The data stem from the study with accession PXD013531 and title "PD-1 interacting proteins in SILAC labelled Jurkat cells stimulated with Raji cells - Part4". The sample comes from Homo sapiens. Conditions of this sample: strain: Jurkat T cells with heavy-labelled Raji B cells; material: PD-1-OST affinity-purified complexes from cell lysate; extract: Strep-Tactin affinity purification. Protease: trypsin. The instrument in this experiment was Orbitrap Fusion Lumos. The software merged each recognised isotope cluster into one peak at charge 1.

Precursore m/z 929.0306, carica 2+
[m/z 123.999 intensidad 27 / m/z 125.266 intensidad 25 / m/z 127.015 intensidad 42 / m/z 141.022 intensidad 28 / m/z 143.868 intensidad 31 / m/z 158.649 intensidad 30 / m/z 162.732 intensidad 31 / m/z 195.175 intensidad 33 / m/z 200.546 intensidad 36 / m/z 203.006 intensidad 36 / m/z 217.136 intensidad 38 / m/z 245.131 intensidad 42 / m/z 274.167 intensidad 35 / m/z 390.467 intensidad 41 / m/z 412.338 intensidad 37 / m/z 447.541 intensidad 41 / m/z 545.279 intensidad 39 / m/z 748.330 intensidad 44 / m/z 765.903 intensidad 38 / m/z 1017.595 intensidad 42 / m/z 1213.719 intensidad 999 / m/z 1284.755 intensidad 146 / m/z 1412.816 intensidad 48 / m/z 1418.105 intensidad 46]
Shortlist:
#1 LMVTGAAPVSATVLTFLR(+10)	very likely, 90%
Mods: a heavy SILAC label on R18; Chemical formula: C78[13C]6H143N17[15N]4O23S; Theoretical neutral mass: 1856.0469 Da; Precursor mass error: -0.1 ppm; Bonds covered: 5 of 17; From protein: Long-chain-fatty-acid--CoA ligase 1 (ACSL1, P33121); Protein's organism: Homo sapiens; Order taken from the database: L1-M2, V3-T4, G5-A6, P8-V9, S10-R18
Peak assignments:
- 217.14: a2+
- 245.13: b2+
- 1017.60: y9+
- 1213.72: y11+
- 1284.76: y12+
- 1412.82: y14+